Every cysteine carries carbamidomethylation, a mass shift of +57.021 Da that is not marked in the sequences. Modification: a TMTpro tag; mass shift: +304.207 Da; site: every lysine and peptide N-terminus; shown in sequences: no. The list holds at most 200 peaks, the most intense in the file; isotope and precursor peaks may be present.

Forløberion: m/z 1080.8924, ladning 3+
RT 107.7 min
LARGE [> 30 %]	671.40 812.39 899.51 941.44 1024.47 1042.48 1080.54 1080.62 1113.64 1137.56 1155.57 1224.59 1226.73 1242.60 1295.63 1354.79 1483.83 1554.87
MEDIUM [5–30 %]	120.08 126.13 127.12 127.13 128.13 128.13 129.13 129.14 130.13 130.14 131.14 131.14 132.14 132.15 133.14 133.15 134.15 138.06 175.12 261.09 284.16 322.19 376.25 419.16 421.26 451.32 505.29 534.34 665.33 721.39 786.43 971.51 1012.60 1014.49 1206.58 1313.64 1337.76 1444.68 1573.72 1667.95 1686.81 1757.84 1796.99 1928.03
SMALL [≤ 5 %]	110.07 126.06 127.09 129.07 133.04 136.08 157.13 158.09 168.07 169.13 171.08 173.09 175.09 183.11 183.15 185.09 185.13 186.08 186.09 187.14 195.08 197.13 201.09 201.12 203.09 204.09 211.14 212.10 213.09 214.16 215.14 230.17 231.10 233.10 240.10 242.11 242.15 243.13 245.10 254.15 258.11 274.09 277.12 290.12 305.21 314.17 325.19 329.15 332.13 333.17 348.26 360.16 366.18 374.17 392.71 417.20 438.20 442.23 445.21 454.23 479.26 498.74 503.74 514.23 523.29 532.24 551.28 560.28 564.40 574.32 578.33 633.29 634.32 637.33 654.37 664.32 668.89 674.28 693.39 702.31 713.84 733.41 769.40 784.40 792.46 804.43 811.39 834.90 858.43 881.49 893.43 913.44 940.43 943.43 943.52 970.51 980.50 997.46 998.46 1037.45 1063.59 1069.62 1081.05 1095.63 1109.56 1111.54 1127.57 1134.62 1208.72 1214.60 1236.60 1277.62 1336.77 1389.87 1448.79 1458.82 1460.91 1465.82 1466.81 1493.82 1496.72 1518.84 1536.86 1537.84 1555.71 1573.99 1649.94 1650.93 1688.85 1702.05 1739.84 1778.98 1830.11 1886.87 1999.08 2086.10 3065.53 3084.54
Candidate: AECFETLSAMELAEQITLLDHIVFR
Conf.: 0.99
Also possible: none close
Elemental formula: C138[13C]7H231N33[15N]2O44S2; Precursor mass error: +0.7 ppm; Matched intensity: 80%; Measured neutral mass: 3239.655 Da
Peaks accounted for:
110.07  imm. H
120.08  imm. F
126.13  tag reporter
127.12  tag reporter
127.13  tag reporter
128.13  tag reporter
128.13  tag reporter
129.13  tag reporter
129.14  tag reporter
130.13  tag reporter
130.14  tag reporter
131.14  tag reporter
131.14  tag reporter
132.14  tag reporter
132.15  tag reporter
133.04  imm. C(cam)
133.14  tag reporter
133.15  tag reporter
134.15  tag reporter
157.13  internal LA-CO
158.09  y1-NH3
173.09  internal AE-CO
175.09  internal AM-CO
175.12  y1
183.11  internal LS-H2O
185.13  internal LA
187.14  internal TL-CO
197.13  internal TL-H2O
201.09  internal AE
201.12  internal LS
203.09  internal AM
213.09  internal ET-H2O
214.16  internal QI-CO
215.14  internal TL
231.10  internal ET
233.10  internal ME-CO
240.10  internal EQ-H2O
242.15  internal QI
243.13  internal EL
258.11  internal EQ
261.09  internal ME
277.12  internal FE
290.12  internal SAM
305.21  cleaved tag
314.17  internal ELA
322.19  y2
329.15  internal AEQ
332.13  internal AME
348.26  a1
366.18  internal LDH
374.17  internal MEL
376.25  b1
419.16  internal SAME
421.26  y3
442.23  internal LAEQ
445.21  internal AMEL
479.26  internal LLDH
505.29  b2
534.34  y4
637.33  a3
654.37  y5-NH3
665.33  b3
668.89  y11-H2O++
671.40  y5
733.41  y12-H2O++
769.40  y6-NH3
784.40  a4
786.43  y6
812.39  b4
899.51  y7
913.44  a5
941.44  b5
1012.60  y8
1014.49  a6
1024.47  b6-H2O
1042.48  b6
1095.63  y9-H2O
1113.64  y9
1127.57  a7
1137.56  b7-H2O
1155.57  b7
1208.72  y10-H2O
1214.60  a8
1224.59  b8-H2O
1226.73  y10
1242.60  b8
1295.63  b9-H2O
1313.64  b9
1336.77  y11-H2O
1337.76  y11-NH3
1354.79  y11
1444.68  b10
1465.82  y12-H2O
1466.81  y12-NH3
1483.83  y12
1536.86  y13-H2O
1537.84  y13-NH3
1554.87  y13
1555.71  b11-H2O
1573.72  b11
1649.94  y14-H2O
1650.93  y14-NH3
1667.95  y14
1686.81  b12
1739.84  b13-H2O
1757.84  b13
1778.98  y15-H2O
1796.99  y15
1886.87  b14
1928.03  y16
1999.08  y17
2086.10  y18

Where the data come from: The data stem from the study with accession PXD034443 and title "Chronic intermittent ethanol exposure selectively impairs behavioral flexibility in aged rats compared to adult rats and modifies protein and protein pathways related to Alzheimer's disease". Sample source (organism): Rattus norvegicus. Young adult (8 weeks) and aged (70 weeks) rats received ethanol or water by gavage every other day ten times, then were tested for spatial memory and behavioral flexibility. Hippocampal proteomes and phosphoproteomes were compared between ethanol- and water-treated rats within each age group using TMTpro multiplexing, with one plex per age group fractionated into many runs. Conditions of this sample: material: hippocampus; time: young adult (8 weeks old at start); tmt mix: ethanol gavage and water gavage rats; fraction: 4. Digest: trypsin. The peptides were measured on Q Exactive HF.